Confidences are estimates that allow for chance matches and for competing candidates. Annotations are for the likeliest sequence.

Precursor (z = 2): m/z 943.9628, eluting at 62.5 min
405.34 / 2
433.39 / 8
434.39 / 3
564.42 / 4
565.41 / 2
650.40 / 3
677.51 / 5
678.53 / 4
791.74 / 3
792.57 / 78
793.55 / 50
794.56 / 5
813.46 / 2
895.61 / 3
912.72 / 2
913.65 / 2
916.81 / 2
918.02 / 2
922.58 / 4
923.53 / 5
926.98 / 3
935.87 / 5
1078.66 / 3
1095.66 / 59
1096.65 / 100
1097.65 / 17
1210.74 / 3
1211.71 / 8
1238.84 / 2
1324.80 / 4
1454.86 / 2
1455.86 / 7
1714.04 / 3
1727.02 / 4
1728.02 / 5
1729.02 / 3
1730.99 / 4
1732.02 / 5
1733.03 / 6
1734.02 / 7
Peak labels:
650.40 y6+
813.46 y7+
1095.66 y10+
1210.74 y11+
1454.86 y13+
433.39 b1+
564.42 b2+
677.51 b3+
792.57 b4+
1078.66 y10-NH3+
405.34 a1+
434.39 b1+ isotope
565.41 b2+ isotope
793.55 b4+ isotope
Ranked matches:
  [TMTpro]-QMLDPANYGTGMER (99%)
Modified residues: a TMTpro tag on the N-terminus
Intensity explained: 51%
Bond coverage: 6 of 13
Protein match: Proliferation marker protein Ki-67 (MKI67, P46013)
Organism: Homo sapiens

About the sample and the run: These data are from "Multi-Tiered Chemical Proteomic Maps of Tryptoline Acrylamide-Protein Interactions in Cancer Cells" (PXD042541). The sample was sourced from Homo sapiens. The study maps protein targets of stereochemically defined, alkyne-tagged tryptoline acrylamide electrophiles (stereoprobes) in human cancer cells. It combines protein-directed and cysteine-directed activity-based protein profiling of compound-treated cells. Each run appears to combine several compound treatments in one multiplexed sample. Conditions of this sample: strain: Ramos; material: cells. The digest was prepared with trypsin. For these spectra the fragmentation method was CID. MS2 resolution: low (0.5 m/z tolerance).